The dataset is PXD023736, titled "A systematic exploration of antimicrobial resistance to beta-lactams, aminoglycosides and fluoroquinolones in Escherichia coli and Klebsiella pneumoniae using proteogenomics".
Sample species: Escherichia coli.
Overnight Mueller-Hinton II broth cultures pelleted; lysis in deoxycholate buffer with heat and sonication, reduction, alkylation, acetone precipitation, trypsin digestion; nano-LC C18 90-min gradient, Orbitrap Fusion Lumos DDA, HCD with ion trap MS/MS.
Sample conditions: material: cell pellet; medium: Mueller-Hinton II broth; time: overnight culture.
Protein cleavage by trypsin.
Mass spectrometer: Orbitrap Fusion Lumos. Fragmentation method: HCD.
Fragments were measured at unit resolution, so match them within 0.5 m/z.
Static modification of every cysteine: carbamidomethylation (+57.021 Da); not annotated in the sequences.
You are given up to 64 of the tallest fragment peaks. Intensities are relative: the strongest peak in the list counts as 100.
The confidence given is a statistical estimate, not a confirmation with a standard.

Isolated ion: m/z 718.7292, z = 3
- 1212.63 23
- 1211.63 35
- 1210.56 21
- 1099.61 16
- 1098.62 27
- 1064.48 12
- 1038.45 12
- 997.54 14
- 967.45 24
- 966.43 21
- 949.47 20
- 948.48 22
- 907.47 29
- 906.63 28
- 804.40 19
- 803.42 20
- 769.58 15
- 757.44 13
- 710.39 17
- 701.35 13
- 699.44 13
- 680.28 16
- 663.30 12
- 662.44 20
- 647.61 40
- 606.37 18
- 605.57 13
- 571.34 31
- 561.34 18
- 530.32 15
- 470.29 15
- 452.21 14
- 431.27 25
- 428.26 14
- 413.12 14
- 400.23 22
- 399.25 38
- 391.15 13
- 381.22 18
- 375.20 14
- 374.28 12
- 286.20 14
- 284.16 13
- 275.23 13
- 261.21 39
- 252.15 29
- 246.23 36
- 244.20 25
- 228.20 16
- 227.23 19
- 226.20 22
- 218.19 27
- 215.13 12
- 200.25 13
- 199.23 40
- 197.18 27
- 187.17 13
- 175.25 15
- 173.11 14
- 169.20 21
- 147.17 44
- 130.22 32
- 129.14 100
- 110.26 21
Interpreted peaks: 147.17 (y1 +K), 218.19 (y2 +A), 428.26 (y4 +PL), 997.54 (y9), 1098.62 (y10 +T), 1211.63 (y11 +L), 606.37 (y11²⁺), 769.58 (y14²⁺ +INV), 906.63 (y17²⁺ +GGC), 647.61 (y18³⁺ +K), 215.13 (b2 +VD), 129.14 (y1-H2O), 197.18 (b2-H2O), 187.17 (a2), 1099.61 (y10 iso1), 1212.63 (y11 iso1)
Ranking:
#1 VDKGGCINVLTTQRPSPLAK (very strong)
Modified residues: only the fixed ones; Elemental formula: C92H160N28O29S; Calculated mass: 2153.1627 Da; Explained intensity: 32%; Bonds covered: 9 of 19; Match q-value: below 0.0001; Protein's organism: Escherichia coli; Measured neutral mass: 2153.166 Da; Order not fixed by the main ion series: V1-D2, G4-C6, I7-V9, T12-S16, P17-L18